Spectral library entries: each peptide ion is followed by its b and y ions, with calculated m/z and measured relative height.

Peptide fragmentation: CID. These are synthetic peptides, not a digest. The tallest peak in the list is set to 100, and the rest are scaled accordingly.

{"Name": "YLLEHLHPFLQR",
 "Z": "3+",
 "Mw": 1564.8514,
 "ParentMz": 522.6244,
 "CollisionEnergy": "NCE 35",
 "data": [[152.092, 1, "y2++"], [175.119, 1, "y1"], [277.155, 12, "b2"], [282.169, 1, "y4++"], [303.178, 1, "y2"], [330.695, 22, "y5++"], [385.216, 1, "b6++"], [390.239, 4, "b3"], [399.224, 3, "y6++"], [416.262, 5, "y3"], [453.745, 8, "b7++"], [455.767, 4, "y7++"], [502.272, 1, "b8++"], [519.281, 1, "b4"], [563.330, 3, "y4"], [575.806, 1, "b9++"], [588.817, 14, "y9++"], [632.348, 1, "b10++"], [645.359, 100, "y10++"], [656.340, 2, "b5"], [660.383, 13, "y5"], [696.377, 1, "b11++"], [701.901, 7, "y11++"], [769.424, 1, "b6"], [797.442, 4, "y6"], [906.483, 7, "b7"], [910.526, 1, "y7"], [1003.536, 1, "b8"], [1047.585, 1, "y8"], [1263.688, 1, "b10"]]}

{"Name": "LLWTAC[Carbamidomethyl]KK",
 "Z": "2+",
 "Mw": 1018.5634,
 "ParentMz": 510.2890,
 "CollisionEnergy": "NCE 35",
 "data": [[147.113, 1, "y1"], [227.175, 15, "b2"], [275.208, 2, "y2"], [304.165, 1, "y5++"], [397.205, 91, "y6++"], [413.255, 4, "b3"], [435.238, 6, "y3"], [453.747, 32, "y7++"], [506.276, 1, "y4"], [514.302, 1, "b4"], [585.340, 1, "b5"], [607.323, 44, "y5"], [745.370, 1, "b6"], [793.403, 100, "y6"], [873.465, 2, "b7"], [906.487, 3, "y7"]]}

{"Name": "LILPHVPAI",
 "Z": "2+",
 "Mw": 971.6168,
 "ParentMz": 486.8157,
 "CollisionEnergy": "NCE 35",
 "data": [[203.139, 1, "y2"], [227.175, 43, "b2"], [300.192, 11, "y3"], [317.190, 1, "y6++"], [337.223, 1, "b6++"], [340.259, 13, "b3"], [373.732, 19, "y7++"], [385.750, 1, "b7++"], [399.260, 2, "y4"], [421.268, 7, "b8++"], [430.274, 3, "y8++"], [437.312, 1, "b4"], [536.319, 3, "y5"], [574.371, 1, "b5"], [633.372, 47, "y6"], [673.440, 12, "b6"], [746.456, 100, "y7"], [770.492, 1, "b7"], [841.529, 10, "b8"], [859.540, 3, "y8"]]}

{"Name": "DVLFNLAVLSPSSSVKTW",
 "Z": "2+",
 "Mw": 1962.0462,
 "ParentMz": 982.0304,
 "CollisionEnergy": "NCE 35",
 "data": [[306.145, 4, "y2"], [328.187, 1, "b3"], [434.240, 36, "y3"], [475.255, 1, "b4"], [533.308, 2, "y4"], [546.290, 1, "y10++"], [589.298, 1, "b5"], [620.340, 3, "y5"], [631.343, 1, "y12++"], [702.382, 6, "b6"], [707.372, 100, "y6"], [744.906, 1, "y14++"], [773.419, 8, "b7"], [794.404, 5, "y7"], [818.441, 3, "y15++"], [829.462, 2, "b16++"], [872.488, 19, "b8"], [879.985, 7, "b17++"], [891.457, 37, "y8"], [924.517, 2, "y17++"], [985.572, 5, "b9"], [1072.604, 32, "b10"], [1091.573, 19, "y10"], [1169.656, 1, "b11"], [1190.642, 12, "y11"], [1256.688, 53, "b12"], [1261.679, 8, "y12"], [1343.721, 1, "b13"], [1374.763, 2, "y13"], [1430.753, 1, "b14"], [1488.806, 2, "y14"], [1529.821, 25, "b15"], [1635.874, 1, "y15"], [1657.916, 5, "b16"]]}

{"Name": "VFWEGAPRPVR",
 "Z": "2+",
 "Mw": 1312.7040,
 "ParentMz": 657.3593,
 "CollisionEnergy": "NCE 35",
 "data": [[247.144, 11, "b2"], [274.187, 3, "y2"], [312.701, 4, "y5++"], [348.219, 4, "y6++"], [371.240, 43, "y3"], [376.730, 100, "y7++"], [433.223, 15, "b3"], [441.251, 8, "y8++"], [472.243, 7, "b8++"], [520.769, 9, "b9++"], [527.341, 7, "y4"], [534.291, 50, "y9++"], [562.266, 13, "b4"], [570.303, 23, "b10++"], [607.825, 83, "y10++"], [619.287, 6, "b5"], [624.394, 39, "y5"], [690.325, 11, "b6"], [695.431, 5, "y6"], [752.453, 23, "y7"], [787.377, 2, "b7"], [881.495, 12, "y8"], [943.478, 35, "b8"], [1040.531, 2, "b9"], [1067.574, 7, "y9"], [1139.600, 71, "b10"], [1214.643, 1, "y10"]]}